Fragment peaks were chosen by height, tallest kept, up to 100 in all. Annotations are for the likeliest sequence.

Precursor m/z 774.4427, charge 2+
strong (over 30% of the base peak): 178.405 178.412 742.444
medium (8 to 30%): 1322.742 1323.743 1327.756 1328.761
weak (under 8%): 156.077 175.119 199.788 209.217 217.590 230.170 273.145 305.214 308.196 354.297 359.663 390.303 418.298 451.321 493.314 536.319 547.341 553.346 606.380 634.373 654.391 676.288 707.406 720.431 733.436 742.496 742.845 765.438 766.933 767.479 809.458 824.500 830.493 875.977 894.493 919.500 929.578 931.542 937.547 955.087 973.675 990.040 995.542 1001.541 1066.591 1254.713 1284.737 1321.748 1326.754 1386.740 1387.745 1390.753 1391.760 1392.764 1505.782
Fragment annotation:
m/z 175.12: y1 +R
m/z 553.35: y5
m/z 654.39: y6 +T
m/z 767.48: y7 +L
m/z 1001.54: y9 +SM(+15.99)
m/z 418.30: b1 +(+304.21)-L
m/z 547.34: b2 +E
m/z 634.37: b3 +S
m/z 894.49: b5 +M(+15.99)L
m/z 995.54: b6 +T
m/z 536.32: y5-17
m/z 937.55: y9-64
m/z 1066.59: y10-64
m/z 830.49: b5-64
m/z 931.54: b6-64
m/z 390.30: a1
m/z 606.38: a3
m/z 742.44: p-64^2
m/z 765.44: p-18^2
m/z 305.21: tag ion
Peptide call: (+304.21)-LESM(+15.99)LTPPIAR 90%
Theoretical neutral mass: 1546.8714 Da | Intensity explained: 43% | Cleavages seen: 7 of 10 | Source protein: Fanconi anemia group D2 protein (FANCD2, Q9BXW9) | Position in protein: 976-986 | Protein's organism: Homo sapiens | Precursor neutral mass: 1546.871 Da | Order taken from the database: P7-A10

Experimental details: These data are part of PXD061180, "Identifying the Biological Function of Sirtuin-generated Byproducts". Organism of origin: Homo sapiens. Sample conditions: strain: HCT116; material: cell lysate; extract: soluble fraction after 48-58 °C heat gradient; multiplexed treatments: water control, O-acetyl-ADP-ribose, ADP-ribose, nicotinamide, NAD, AMP (1 mM each). The digesting enzyme was trypsin. The measurements used Orbitrap Fusion Lumos as the mass spectrometer and HCD for fragmentation.